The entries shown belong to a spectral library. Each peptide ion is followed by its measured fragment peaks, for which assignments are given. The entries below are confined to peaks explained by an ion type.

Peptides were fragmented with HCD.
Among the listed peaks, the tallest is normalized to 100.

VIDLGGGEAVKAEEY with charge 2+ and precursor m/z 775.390
136.08; 50 "imm Y"
182.08; 27 "y1"
185.16; 75 "a2"
213.16; 45 "b2"
286.14; 6 "internal DLG"
293.11; 29 "y2-H2O"
328.19; 100 "b3"
413.27; 9 "a4"
441.27; 6 "b4"
639.29; 40 "y5"
738.37; 12 "y6"
809.40; 9 "y7"
995.46; 10 "y9"
1052.49; 21 "y10"
1109.51; 52 "y11"
1222.59; 12 "y12"
1239.66; 7 "b13"
1337.62; 32 "y13"
1368.69; 9 "b14"
Estimated confidence: confident

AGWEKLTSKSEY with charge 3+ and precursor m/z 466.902
101.07; 46 "a2"
129.07; 36 "b2"
136.08; 78 "imm Y"
159.09; 82 "imm W"
182.08; 31 "y1"
293.11; 10 "y2-H2O"
478.26; 10 "y8++"
533.77; 15 "y9-H2O++"
542.78; 15 "y9++"
613.28; 29 "y5"
635.82; 47 "y10++"
655.32; 9 "y11-H2O++"
664.33; 100 "y11++"
714.32; 50 "y6"
827.41; 27 "y7"
955.50; 11 "y8"
Estimated confidence: confident

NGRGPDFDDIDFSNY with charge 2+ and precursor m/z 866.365
120.08; 63 "imm F"
136.08; 36 "imm Y"
182.08; 13 "y1"
201.12; 5 "internal DI-CO"
202.08; 35 "internal SN"
229.12; 6 "internal DI"
235.11; 22 "internal FS"
263.10; 22 "internal DF"
279.10; 24 "y2-NH3"
296.12; 42 "y2"
328.17; 11 "b3"
332.12; 11 "internal DFS-H2O"
344.14; 6 "internal DDI"
349.15; 7 "internal FSN"
350.13; 13 "internal DFS"
366.13; 14 "y3-NH3"
383.16; 20 "y3"
459.17; 5 "internal DDID"
487.70; 24 "b9++"
544.24; 9 "b10++"
592.75; 7 "b11-H2O++"
597.27; 34 "b6"
601.76; 62 "b11++"
627.24; 4 "y5-H2O"
628.22; 6 "y5-NH3"
666.29; 4 "b12-H2O++"
675.29; 11 "b12++"
709.80; 15 "b13-H2O++"
718.81; 5 "b13++"
719.31; 6 "b13++ isotope"
744.34; 15 "b7"
767.32; 8 "b14-NH3++"
857.35; 6 "precursor-H2O++"
859.37; 21 "b8"
957.37; 6 "b9-NH3"
974.39; 59 "b9"
1070.45; 6 "b10-NH3"
1087.48; 62 "b10"
1184.49; 6 "b11-H2O"
1185.48; 10 "b11-NH3"
1202.50; 100 "b11"
1321.57; 7 "a12"
1332.55; 5 "b12-NH3"
1349.57; 45 "b12"
1418.59; 15 "b13-H2O"
1436.61; 27 "b13"
1550.65; 4 "b14"
Estimated confidence: confident

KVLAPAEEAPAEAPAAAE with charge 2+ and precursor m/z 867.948
141.10; 17 "internal AP-CO"
148.06; 15 "y1"
169.10; 33 "internal AP"
219.10; 12 "y2"
240.13; 47 "internal APA"
290.13; 4 "y3"
298.14; 15 "internal PAE"
311.17; 34 "internal APAA"
369.18; 19 "internal APAE"
412.29; 29 "b4"
427.18; 4 "internal PAEE"
440.21; 7 "y5-H2O"
458.22; 97 "y5"
498.22; 22 "internal PAEEA"
529.26; 20 "y6"
580.38; 6 "b6"
603.82; 20 "b12++"
639.34; 16 "b13++"
687.87; 11 "b14++"
688.37; 12 "b14++ isotope"
723.38; 7 "b15++"
723.89; 11 "b15++ isotope"
758.90; 6 "b16++"
826.39; 16 "y9"
909.50; 31 "b9"
1206.63; 23 "b12"
1277.67; 100 "b13"
1445.75; 5 "b15"
1516.79; 4 "b16"
Estimated confidence: confident